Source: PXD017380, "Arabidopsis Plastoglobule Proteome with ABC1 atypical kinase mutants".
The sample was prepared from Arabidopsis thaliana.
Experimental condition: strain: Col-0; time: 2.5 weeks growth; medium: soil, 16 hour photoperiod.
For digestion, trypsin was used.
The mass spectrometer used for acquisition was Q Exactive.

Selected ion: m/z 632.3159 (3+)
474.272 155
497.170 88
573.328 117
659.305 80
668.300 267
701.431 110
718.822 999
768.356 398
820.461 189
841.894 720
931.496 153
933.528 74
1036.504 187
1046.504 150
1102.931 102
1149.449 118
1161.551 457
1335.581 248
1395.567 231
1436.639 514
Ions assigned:
474.272	y4
573.328	y5
668.300	y11++
701.431	y6
718.822	y12++
768.356	y13++
841.894	y14++
931.496	y8
1046.504	y9
1161.551	y10
1335.581	y11
1436.639	y12
Putative peptide: IVFVTC[Propionamide]DDDDKVADIR [fairly confident]
Precursor error: +6.1 ppm
Explained intensity: 80%
Bonds covered: 10 of 15
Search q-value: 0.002
Measured neutral mass: 1893.926 Da
Order not shown by the fragments: I1-V2, A13-R16